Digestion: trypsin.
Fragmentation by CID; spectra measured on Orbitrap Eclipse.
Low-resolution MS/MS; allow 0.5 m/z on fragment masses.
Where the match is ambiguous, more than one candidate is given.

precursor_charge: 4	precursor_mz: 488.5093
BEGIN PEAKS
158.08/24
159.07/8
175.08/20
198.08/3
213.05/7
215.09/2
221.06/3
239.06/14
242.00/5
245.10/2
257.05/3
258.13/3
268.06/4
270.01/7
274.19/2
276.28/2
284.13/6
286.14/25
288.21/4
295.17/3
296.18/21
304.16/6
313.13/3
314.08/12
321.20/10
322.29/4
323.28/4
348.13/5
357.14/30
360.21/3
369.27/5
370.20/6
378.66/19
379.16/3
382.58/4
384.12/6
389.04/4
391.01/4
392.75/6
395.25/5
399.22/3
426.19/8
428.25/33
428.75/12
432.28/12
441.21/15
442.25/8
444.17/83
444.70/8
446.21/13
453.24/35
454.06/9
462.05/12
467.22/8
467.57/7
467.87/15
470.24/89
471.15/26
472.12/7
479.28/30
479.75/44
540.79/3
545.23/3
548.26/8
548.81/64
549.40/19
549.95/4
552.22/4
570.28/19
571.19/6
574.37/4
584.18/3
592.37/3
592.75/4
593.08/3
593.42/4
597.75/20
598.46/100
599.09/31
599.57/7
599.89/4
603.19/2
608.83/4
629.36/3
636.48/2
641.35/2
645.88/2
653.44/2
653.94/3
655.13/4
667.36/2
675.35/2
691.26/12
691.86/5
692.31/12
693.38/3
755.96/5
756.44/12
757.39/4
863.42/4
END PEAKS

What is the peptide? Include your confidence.
(+304.21)-K(+304.21)DEDVWEHER (99%)

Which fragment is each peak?
175.08 = y1+; 304.16 = y2+; 441.21 = y3+; 570.28 = y4+; 756.44 = y5+; 378.66 = y5++; 428.25 = y6++; 548.81 = b4++; 598.46 = b5++; 691.26 = b6++; 158.08 = y1-NH3+; 571.19 = y4+ isotope; 757.39 = y5+ isotope

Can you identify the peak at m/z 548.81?
The peak at m/z 548.81 comes from b4++, that is, the first 4 residues (KDED), charge 2+.

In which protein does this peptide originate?
Uncharacterized protein (KY5_1258, A0A291Q452), residues 190 to 199.

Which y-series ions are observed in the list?
y1, y2, y3, y4, y5 and y6.